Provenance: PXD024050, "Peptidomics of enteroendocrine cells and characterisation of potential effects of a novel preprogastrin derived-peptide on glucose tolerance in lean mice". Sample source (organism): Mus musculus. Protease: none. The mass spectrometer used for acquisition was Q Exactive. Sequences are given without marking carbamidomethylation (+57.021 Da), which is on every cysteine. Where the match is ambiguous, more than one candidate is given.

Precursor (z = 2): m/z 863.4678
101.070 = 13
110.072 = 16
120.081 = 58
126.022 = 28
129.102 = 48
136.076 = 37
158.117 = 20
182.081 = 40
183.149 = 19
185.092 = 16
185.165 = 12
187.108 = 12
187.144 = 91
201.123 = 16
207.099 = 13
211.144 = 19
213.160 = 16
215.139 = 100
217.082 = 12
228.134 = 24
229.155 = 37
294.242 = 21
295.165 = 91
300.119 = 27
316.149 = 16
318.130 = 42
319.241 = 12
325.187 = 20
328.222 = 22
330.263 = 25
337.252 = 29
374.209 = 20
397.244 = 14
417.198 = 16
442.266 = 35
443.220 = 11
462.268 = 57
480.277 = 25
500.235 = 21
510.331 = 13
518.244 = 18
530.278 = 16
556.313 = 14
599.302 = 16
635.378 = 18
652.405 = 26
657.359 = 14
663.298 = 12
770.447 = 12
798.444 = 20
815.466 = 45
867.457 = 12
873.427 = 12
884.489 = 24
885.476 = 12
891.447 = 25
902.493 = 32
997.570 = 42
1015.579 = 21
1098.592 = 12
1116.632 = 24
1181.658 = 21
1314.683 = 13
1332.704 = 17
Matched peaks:
182.081 → y1
295.165 → y2
215.139 → b2
328.222 → b3
442.266 → b4
652.405 → b6
815.466 → b7
902.493 → b8
1015.579 → b9
1116.632 → b10
1332.704 → b12
635.378 → b6-NH3
798.444 → b7-NH3
884.489 → b8-H2O
885.476 → b8-NH3
997.570 → b9-H2O
1314.683 → b12-H2O
187.144 → a2
183.149 → int PI-CO
185.165 → int VL-CO
201.123 → int SI
211.144 → int PI
213.160 → int VL
217.082 → int TD
228.134 → int LN
300.119 → int TTD-H2O
316.149 → int TDV
318.130 → int TTD
325.187 → int LNP
374.209 → int PIY
417.198 → int TTDV
136.076 → imm(Y)
Sequence: TILNPIYSITTDVLY, near certain
Molecular formula: C81H128N16O25
Error: -1.5 ppm
Bond coverage: 11 of 14
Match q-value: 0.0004
Protein match: Heterogeneous nuclear ribonucleoprotein L (Hnrnpl, Q8R081)
Residues: 195-209
Neutral mass: 1724.921 Da
Order not fixed by the main ion series: T1-I2, P5-I6, T11-D12